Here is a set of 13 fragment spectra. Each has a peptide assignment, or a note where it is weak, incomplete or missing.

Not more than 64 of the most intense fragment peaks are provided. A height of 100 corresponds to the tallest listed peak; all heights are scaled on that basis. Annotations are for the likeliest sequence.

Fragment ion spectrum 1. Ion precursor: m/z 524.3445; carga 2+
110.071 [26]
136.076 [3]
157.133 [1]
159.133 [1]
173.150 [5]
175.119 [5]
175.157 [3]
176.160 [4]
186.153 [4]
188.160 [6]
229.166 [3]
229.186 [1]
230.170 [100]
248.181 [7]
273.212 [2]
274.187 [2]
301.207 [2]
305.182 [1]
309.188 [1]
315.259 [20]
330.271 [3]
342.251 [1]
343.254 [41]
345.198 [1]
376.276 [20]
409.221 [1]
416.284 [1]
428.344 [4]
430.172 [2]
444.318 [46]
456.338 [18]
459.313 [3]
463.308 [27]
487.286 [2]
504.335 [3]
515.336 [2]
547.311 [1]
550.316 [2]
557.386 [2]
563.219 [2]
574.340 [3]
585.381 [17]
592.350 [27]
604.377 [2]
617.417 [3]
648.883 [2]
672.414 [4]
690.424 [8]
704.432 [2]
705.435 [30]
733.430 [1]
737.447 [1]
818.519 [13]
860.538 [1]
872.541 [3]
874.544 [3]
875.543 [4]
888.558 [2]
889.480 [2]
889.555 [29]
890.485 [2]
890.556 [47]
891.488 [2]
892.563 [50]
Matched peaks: -
Likeliest peptide: unidentified

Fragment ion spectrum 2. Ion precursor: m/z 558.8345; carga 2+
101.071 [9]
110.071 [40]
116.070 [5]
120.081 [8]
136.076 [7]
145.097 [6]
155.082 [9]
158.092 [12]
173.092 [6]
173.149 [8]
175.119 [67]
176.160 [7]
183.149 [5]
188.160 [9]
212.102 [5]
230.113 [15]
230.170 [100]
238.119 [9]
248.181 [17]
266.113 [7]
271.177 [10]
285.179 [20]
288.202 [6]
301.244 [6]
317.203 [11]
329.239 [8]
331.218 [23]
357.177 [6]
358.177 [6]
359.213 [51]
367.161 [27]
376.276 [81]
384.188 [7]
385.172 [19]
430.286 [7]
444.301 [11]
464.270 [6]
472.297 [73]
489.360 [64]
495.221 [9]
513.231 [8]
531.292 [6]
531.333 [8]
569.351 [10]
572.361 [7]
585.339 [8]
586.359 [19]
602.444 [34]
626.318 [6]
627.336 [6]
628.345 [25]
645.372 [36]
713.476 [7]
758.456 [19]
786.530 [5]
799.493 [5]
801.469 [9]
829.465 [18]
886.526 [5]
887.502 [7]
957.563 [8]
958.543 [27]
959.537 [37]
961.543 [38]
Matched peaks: 175.119 (y1 +R), 288.202 (y2 +L), 645.372 (y5 +PPY), 758.456 (y6 +L), 359.213 (b1 +[TMT6plex]-E), 472.297 (b2 +L), 569.351 (b3 +P), 829.465 (b5 +PY), 158.092 (y1-NH3), 271.177 (y2-NH3), 531.292 (y4-NH3), 628.345 (y5-NH3), 331.218 (a1), 444.301 (a2), 801.469 (a5), 358.177 (int(PPY)), 136.076 (imm. Y), 230.170 (intact tag)
Likeliest peptide: [TMT6plex]-ELPPYLR
Certainty: uncertain, 50%
Other candidates: anything else, uncertain, 50%

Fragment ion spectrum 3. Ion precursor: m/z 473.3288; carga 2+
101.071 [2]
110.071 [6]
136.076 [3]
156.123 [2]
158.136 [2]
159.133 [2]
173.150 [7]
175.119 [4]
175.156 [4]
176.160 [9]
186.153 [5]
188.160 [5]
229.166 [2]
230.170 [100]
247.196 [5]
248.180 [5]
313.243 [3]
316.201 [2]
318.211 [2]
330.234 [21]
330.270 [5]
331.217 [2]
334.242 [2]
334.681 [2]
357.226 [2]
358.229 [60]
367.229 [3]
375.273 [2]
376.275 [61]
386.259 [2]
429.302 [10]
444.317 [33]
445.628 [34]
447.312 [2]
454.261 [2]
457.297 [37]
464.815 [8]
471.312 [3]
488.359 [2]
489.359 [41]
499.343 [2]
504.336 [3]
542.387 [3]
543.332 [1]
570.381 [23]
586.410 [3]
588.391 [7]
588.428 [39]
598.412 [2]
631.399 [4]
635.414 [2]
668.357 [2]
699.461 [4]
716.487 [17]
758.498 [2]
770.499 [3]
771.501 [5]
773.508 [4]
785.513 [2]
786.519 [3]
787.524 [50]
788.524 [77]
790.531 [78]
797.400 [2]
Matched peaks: -
Likeliest peptide: unidentified

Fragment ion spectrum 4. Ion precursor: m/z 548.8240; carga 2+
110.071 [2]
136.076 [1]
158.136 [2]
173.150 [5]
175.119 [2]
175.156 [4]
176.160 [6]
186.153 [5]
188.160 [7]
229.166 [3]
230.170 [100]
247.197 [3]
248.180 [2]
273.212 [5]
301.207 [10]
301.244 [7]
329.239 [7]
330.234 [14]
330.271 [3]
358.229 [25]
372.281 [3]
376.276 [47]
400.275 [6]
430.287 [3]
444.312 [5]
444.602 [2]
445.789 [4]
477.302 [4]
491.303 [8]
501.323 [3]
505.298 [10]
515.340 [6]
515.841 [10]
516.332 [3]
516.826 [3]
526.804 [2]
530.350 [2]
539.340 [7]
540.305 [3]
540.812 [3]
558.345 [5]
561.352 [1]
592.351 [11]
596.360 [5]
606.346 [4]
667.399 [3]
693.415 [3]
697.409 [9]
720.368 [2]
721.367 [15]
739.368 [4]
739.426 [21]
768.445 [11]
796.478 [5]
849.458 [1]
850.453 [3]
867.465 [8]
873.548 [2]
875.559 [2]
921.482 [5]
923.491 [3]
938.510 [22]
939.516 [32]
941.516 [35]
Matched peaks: -
Likeliest peptide: none found

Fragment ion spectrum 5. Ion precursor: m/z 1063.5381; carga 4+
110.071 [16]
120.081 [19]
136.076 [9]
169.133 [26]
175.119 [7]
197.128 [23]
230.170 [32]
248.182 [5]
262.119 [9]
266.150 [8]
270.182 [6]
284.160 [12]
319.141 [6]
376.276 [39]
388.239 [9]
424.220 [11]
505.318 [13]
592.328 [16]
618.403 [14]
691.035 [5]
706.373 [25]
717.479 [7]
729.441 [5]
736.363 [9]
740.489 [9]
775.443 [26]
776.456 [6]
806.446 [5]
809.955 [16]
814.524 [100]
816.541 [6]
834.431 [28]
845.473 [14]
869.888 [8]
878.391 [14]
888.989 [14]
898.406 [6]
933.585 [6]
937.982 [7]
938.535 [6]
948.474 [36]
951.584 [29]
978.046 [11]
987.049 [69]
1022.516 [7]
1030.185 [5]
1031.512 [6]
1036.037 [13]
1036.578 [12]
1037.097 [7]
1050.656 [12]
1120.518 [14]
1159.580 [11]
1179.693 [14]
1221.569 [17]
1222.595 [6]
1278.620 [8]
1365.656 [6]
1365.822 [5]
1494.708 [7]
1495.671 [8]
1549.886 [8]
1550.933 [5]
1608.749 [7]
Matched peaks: -
Likeliest peptide: no confident match

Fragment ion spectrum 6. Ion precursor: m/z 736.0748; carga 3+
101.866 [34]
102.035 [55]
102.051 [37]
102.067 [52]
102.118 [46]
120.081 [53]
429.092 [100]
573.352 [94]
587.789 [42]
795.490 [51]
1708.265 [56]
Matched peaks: -
Likeliest peptide: no peptide assigned

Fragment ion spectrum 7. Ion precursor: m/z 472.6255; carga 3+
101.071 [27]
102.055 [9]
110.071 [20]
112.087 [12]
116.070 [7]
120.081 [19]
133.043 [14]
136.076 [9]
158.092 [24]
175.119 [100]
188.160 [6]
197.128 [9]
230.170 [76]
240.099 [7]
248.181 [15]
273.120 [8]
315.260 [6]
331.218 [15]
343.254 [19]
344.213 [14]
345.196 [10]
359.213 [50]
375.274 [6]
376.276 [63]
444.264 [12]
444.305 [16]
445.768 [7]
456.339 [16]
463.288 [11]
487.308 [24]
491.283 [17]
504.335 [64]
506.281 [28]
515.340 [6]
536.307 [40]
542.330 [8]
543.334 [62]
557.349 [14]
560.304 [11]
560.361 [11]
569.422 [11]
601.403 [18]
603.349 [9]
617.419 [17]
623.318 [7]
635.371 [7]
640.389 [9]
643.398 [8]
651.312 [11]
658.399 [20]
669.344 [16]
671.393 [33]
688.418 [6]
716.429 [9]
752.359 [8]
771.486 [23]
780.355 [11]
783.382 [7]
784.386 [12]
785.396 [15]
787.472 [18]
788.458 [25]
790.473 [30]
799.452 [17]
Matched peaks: -
Likeliest peptide: no reliable match

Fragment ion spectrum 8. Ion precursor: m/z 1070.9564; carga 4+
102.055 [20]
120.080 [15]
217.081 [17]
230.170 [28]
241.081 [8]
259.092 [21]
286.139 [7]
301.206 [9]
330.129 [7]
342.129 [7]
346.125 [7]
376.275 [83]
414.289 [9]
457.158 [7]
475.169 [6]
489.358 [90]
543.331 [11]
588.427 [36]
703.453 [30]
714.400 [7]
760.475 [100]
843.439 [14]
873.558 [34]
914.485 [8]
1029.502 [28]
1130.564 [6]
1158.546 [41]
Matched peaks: 376.275 (y1 +K[TMT6plex]), 301.206 (b1 +[TMT6plex]-A), 102.055 (imm. E), 230.170 (intact tag)
Likeliest peptide: [TMT6plex]-AK[TMT6plex]M[Oxidation]M[Oxidation]DHMGGDEDVDLPEVDGADDDSQDS[Phospho]DDEK[TMT6plex]
Certainty: outside chance, 25%
Other candidates: [TMT6plex]-AK[TMT6plex]MM[Oxidation]DHM[Oxidation]GGDEDVDLPEVDGADDDS[Phospho]QDSDDEK[TMT6plex], outside chance, 15%; [TMT6plex]-AK[TMT6plex]M[Oxidation]M[Oxidation]DHMGGDEDVDLPEVDGADDDS[Phospho]QDSDDEK[TMT6plex], outside chance, 10%; [TMT6plex]-AK[TMT6plex]M[Oxidation]MDHM[Oxidation]GGDEDVDLPEVDGADDDS[Phospho]QDSDDEK[TMT6plex], outside chance, 5%; anything else, uncertain, 45%

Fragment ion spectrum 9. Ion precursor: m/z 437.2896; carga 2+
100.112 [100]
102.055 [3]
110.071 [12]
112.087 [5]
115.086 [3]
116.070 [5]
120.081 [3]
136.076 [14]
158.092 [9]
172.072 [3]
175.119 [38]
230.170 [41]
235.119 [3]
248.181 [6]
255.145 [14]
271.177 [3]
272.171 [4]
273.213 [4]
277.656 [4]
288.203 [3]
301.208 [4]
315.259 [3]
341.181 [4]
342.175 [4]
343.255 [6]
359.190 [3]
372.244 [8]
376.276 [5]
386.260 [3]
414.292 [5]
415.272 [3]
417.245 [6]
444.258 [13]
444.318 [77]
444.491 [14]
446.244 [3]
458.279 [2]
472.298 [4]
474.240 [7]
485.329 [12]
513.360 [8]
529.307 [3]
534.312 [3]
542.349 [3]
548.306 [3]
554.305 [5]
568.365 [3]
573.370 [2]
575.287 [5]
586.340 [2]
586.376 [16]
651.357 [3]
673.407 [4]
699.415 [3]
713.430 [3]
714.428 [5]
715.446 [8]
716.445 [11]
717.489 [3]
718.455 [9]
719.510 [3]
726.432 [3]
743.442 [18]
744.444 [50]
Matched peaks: -
Likeliest peptide: unknown

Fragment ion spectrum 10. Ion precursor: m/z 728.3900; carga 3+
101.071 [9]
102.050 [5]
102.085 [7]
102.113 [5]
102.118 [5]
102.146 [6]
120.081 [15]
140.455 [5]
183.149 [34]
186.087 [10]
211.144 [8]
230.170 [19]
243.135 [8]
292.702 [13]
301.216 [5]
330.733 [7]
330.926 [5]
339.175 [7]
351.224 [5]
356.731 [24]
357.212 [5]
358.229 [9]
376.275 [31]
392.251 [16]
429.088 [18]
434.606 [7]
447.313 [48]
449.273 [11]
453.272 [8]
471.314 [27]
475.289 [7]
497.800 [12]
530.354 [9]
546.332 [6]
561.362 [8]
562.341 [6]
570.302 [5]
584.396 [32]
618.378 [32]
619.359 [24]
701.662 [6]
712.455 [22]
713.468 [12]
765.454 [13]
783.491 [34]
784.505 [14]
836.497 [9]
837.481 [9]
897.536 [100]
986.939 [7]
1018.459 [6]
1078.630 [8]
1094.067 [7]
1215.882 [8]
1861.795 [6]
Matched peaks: -
Likeliest peptide: unassigned

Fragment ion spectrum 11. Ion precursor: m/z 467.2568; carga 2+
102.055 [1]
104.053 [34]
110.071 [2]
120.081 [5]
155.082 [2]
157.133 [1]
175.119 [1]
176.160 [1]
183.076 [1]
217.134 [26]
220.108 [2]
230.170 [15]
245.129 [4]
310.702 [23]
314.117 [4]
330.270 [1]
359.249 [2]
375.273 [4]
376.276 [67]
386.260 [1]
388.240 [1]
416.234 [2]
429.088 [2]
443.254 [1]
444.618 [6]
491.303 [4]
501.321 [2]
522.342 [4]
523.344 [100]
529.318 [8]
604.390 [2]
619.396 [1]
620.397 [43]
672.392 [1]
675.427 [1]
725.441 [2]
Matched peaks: -
Likeliest peptide: unassigned

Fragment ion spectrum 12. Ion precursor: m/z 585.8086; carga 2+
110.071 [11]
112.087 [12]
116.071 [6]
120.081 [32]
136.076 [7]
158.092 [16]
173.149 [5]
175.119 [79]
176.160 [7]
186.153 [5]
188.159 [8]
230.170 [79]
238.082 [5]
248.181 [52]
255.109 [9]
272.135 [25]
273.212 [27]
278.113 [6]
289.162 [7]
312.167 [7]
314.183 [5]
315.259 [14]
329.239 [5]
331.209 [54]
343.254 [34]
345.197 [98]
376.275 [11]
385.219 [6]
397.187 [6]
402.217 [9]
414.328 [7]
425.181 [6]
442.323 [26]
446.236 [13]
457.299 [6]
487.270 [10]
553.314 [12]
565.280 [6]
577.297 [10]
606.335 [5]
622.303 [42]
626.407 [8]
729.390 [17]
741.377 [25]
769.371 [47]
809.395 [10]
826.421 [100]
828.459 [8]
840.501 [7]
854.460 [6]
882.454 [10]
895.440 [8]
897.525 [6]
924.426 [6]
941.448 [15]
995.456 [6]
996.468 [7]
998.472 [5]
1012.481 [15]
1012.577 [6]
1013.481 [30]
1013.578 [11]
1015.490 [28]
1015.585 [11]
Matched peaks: -
Likeliest peptide: none found

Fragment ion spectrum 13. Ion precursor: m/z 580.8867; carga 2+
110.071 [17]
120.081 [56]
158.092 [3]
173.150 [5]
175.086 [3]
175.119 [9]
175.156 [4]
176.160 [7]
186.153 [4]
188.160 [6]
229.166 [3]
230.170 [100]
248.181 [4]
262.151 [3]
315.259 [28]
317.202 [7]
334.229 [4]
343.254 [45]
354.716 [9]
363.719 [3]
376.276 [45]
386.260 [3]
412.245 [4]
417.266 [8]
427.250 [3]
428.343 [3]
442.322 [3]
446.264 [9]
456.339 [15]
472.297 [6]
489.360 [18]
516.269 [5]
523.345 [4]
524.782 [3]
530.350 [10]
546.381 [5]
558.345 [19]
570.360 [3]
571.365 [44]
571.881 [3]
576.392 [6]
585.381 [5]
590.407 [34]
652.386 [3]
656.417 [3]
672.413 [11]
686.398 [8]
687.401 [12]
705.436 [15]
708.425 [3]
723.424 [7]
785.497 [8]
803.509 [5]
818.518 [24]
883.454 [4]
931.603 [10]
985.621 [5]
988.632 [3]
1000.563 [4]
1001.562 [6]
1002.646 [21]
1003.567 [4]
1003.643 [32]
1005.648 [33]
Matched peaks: -
Likeliest peptide: unknown

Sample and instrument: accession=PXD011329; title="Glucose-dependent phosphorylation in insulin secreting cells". The sample was taken from Rattus norvegicus. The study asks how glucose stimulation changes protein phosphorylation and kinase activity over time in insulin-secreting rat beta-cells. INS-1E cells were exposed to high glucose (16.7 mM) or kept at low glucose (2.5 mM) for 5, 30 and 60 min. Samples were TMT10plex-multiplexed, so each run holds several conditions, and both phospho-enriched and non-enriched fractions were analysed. Proteolysis was carried out with trypsin. Data were collected on LTQ Orbitrap Elite.